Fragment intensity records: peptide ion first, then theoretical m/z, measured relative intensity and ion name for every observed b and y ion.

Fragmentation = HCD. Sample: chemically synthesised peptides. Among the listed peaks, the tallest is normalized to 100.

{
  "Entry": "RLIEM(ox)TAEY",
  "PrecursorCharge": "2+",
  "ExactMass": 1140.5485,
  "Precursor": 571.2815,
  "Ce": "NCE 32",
  "ms2": [[182.081, 100, "y1"], [270.192, 5, "b2"], [311.124, 7, "y2"], [330.181, 26, "b5++"], [380.705, 13, "b6++"], [383.277, 31, "b3"], [416.223, 2, "b7++"], [480.745, 2, "b8++"], [512.319, 42, "b4"], [659.354, 34, "b5"], [760.402, 58, "b6"], [831.439, 70, "b7"], [960.482, 67, "b8"]]
}

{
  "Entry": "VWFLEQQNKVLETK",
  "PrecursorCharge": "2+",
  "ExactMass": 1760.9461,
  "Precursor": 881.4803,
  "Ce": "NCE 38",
  "ms2": [[147.113, 14, "y1"], [248.160, 31, "y2"], [286.155, 100, "b2"], [377.203, 8, "y3"], [433.223, 22, "b3"], [490.287, 18, "y4"], [546.307, 3, "b4"], [589.356, 9, "y5"], [608.830, 1, "y10++"], [665.372, 2, "y11++"], [675.350, 2, "b5"], [717.451, 7, "y6"], [738.906, 3, "y12++"], [803.409, 2, "b6"], [831.493, 9, "y7"], [931.467, 1, "b7"], [959.552, 7, "y8"], [1045.510, 1, "b8"], [1087.611, 6, "y9"], [1173.605, 2, "b9"], [1216.653, 10, "y10"], [1272.674, 3, "b10"], [1329.737, 6, "y11"], [1385.758, 1, "b11"], [1476.806, 7, "y12"]]
}

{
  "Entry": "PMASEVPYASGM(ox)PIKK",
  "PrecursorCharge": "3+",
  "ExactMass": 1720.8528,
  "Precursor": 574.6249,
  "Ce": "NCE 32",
  "ms2": [[147.113, 8, "y1"], [229.101, 25, "b2"], [275.208, 11, "y2"], [300.138, 25, "b3"], [345.204, 2, "y6++"], [388.720, 10, "y7++"], [424.239, 7, "y8++"], [485.345, 24, "y4"], [505.771, 4, "y9++"], [516.212, 54, "b5"], [554.297, 61, "y10++"], [603.831, 4, "y11++"], [615.281, 100, "b6"], [632.380, 3, "y5"], [689.401, 15, "y6"], [711.869, 3, "y13++"], [712.333, 7, "b7"], [747.387, 8, "y14++"], [776.433, 43, "y7"], [812.907, 4, "y15++"], [847.471, 54, "y8"], [875.397, 10, "b8"], [1010.534, 21, "y9"], [1107.587, 35, "y10"], [1206.655, 1, "y11"]]
}

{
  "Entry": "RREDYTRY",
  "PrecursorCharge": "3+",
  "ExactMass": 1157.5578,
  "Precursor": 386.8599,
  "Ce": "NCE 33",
  "ms2": [[157.108, 9, "b2++"], [182.081, 9, "y1"], [221.630, 8, "b3++"], [279.143, 100, "b4++"], [313.210, 4, "b2"], [338.182, 10, "y2"], [360.675, 7, "b5++"], [411.199, 7, "b6++"], [439.230, 71, "y3"], [501.736, 5, "y7++"], [602.293, 44, "y4"], [717.320, 8, "y5"], [846.363, 4, "y6"]]
}

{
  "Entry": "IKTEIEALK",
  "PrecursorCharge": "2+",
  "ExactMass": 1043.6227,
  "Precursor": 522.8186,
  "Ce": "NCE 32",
  "ms2": [[147.113, 10, "y1"], [242.186, 19, "b2"], [260.197, 6, "y2"], [331.234, 10, "y3"], [343.234, 2, "b3"], [460.277, 6, "y4"], [466.277, 40, "y8++"], [472.277, 1, "b4"], [573.361, 9, "y5"], [702.403, 13, "y6"], [785.440, 13, "b7"], [803.451, 100, "y7"], [898.524, 2, "b8"], [931.546, 10, "y8"]]
}

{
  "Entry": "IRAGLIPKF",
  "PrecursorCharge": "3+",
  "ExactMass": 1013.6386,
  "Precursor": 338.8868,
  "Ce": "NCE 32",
  "ms2": [[166.086, 3, "y1"], [196.121, 7, "y3++"], [270.192, 6, "b2"], [294.181, 25, "y2"], [341.230, 2, "b3"], [391.234, 37, "y3"], [398.251, 41, "b4"], [504.318, 2, "y4"], [511.335, 100, "b5"]]
}